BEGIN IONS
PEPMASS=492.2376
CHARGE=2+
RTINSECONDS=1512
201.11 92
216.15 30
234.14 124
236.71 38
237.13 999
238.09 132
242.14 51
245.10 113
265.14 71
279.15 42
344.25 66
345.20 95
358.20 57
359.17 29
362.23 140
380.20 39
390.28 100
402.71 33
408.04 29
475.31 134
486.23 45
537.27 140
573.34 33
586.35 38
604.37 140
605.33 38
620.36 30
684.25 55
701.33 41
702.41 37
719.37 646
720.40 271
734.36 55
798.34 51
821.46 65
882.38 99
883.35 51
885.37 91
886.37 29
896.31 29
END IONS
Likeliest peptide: TYDEIQSK
Reliability: firm
Other possibilities: n/a
Theoretical neutral mass: 982.4607 Da
Intensity explained: 69%
Observed mass: 982.461 Da
Cleavage: one end was not made by the enzyme
Order taken from the database: S7-K8
Identified fragments:
| m/z | ion |
|---|---|
| 216.15 | y2-H2O |
| 234.14 | y2 |
| 237.13 | a2 |
| 265.14 | b2 |
| 344.25 | y3-H2O |
| 345.20 | y3-NH3 |
| 362.23 | y3 |
| 380.20 | b3 |
| 475.31 | y4 |
| 586.35 | y5-H2O |
| 604.37 | y5 |
| 605.33 | y5+i |
| 701.33 | y6-H2O |
| 719.37 | y6 |
| 720.40 | y6+i |
| 882.38 | y7 |
| 883.35 | y7+i |

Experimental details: Species: Arabidopsis thaliana. Enzyme used for proteolysis: trypsin. The instrument was Orbitrap Fusion, and the fragmentation method was HCD. Fragment tolerance: 0.5 m/z.